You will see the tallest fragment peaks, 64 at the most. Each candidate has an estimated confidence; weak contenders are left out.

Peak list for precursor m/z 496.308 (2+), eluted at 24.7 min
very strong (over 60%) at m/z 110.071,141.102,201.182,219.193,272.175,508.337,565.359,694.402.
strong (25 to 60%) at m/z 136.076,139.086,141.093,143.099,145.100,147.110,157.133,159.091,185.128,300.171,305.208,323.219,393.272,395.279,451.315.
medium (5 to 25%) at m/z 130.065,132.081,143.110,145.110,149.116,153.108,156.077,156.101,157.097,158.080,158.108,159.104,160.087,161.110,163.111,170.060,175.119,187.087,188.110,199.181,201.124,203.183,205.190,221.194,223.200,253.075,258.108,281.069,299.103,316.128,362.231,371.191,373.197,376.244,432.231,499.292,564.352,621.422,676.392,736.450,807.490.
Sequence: LAADIGK(+304.21)
Assignment confidence: 0.98
Modified residues: an iTRAQ 8-plex tag on K7; Elemental formula: C37[13C]7H78N11[15N]O13; Monoisotopic mass: 990.6016 Da; Matched intensity: 15%; Bond coverage: 5 of 6; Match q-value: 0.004
Marked peaks: y1 (451.315), y2 (508.337), y3 (621.422), y4 (736.450), y5 (807.490), b2 (185.128), b4 (371.191), a2 (157.133)

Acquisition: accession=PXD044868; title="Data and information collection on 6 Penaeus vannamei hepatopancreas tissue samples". Species sampled: Penaeus vannamei. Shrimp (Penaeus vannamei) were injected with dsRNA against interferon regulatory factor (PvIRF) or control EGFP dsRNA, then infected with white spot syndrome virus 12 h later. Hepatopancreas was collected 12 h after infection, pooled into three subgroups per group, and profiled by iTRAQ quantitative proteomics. Experimental condition: material: hepatopancreas; treatment: white spot syndrome virus infection; time: 12 h post infection. Digestion enzyme: trypsin. Mass spectrometer: Q Exactive HF.